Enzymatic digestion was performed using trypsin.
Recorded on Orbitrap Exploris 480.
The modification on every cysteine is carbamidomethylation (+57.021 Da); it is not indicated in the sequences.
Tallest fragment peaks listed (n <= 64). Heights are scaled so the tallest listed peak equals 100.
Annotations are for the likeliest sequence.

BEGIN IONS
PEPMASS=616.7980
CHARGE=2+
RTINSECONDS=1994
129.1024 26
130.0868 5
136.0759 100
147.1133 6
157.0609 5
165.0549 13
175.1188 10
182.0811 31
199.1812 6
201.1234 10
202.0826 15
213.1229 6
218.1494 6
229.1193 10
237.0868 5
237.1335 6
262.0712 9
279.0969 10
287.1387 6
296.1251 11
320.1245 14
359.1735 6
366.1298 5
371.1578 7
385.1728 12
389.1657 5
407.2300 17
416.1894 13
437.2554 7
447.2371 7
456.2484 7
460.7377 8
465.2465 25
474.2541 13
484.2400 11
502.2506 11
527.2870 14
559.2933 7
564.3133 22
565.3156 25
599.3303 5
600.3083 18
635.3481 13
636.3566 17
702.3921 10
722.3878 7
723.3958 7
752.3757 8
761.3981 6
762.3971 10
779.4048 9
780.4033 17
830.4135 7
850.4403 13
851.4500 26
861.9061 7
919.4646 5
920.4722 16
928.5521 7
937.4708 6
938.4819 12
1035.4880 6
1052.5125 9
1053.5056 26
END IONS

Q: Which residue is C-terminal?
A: Residue: tyrosine (Y).

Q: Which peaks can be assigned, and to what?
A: 136.08 = imm(Y); 182.08 = y1; 201.12 = a2; 229.12 = b2; 279.10 = y2-17; 296.13 = y2; 366.13 = y3-17; 447.24 = b4-18; 465.25 = b4; 564.31 = b5; 635.35 = b6; 722.39 = b7; 761.40 = b8-18; 779.40 = b8; 850.44 = b9; 919.46 = b10-18; 937.47 = b10

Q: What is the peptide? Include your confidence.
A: VEVHVASGASNY
Estimated probability: 0.99

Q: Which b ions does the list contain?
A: b2, b4, b5, b6, b7, b8, b9 and b10.

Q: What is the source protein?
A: DNA, SC003 (AO090003000935, Q2UK66, Aspergillus oryzae), residues 187 to 198.